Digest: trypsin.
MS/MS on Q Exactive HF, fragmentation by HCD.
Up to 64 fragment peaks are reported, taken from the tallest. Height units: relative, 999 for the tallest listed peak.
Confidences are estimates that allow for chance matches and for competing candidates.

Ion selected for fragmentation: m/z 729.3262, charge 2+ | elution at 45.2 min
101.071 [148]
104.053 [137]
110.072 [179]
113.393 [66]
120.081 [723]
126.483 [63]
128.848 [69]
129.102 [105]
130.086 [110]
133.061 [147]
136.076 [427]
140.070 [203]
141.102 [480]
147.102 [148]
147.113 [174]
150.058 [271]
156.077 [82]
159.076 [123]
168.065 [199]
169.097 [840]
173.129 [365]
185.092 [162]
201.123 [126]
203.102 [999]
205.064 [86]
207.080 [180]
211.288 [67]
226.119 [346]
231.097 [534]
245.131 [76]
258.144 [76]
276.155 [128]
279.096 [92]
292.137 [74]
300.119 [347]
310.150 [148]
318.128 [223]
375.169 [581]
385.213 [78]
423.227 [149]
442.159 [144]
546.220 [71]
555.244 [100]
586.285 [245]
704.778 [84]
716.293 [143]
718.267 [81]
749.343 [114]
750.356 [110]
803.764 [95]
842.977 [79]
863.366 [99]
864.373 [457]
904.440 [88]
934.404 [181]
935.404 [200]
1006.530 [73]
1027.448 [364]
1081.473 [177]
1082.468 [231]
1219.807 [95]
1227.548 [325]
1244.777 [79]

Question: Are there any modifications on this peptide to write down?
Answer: None.

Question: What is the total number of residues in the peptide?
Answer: Number of residues: 11.

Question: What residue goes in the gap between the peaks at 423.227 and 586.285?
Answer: Gap of 163.058 observed, consistent with residue mass 163.063 for tyrosine (Y).

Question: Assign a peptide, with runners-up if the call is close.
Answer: TESLYDYYFEK (99%)

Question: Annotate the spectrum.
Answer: 203.10 is a2; 120.08 is immonium F; 231.10 is b2; 864.37 is y6; 136.08 is immonium Y; 173.13 is internal SL-CO; 1027.45 is y7; 300.12 is b3-H2O; 1227.55 is y9; 586.29 is y4; 318.13 is b3; 147.11 is y1; 423.23 is y3; 442.16 is internal YDY; 276.16 is y2; 201.12 is internal SL; 749.34 is y5; 130.09 is y1-NH3; 129.10 is y1-H2O; 555.24 is internal LYDY; 279.10 is internal YD; 258.14 is y2-H2O

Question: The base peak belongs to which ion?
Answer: The peak at m/z 203.102 comes from a2, that is, the first 2 residues (TE), charge 1+, minus CO.

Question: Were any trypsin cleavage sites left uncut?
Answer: No site was missed.